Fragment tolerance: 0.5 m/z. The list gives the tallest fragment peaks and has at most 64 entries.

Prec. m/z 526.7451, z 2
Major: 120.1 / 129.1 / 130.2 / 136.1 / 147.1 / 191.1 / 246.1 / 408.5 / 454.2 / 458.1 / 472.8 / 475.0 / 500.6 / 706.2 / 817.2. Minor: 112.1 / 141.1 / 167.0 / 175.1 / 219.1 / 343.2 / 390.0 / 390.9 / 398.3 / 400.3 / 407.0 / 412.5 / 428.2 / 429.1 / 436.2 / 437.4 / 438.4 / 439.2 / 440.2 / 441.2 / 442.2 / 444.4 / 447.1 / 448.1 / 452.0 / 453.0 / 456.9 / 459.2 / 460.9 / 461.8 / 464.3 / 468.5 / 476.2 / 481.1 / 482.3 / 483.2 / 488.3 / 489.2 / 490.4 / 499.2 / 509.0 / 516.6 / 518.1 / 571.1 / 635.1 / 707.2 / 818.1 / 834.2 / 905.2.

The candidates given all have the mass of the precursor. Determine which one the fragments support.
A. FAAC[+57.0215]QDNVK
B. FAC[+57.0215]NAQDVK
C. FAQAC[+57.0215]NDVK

Which one? C, FAQAC[+57.0215]NDVK.

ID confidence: very high
Explained peaks: y1-H2O (129.1), a2 (191.1), y6 (706.2), y2 (246.1), y1 (147.1), y4 (475.0), y5 (635.1), b2 (219.1), y7 (834.2), y8 (905.2), y6 iso1 (707.2), y3-H2O (343.2)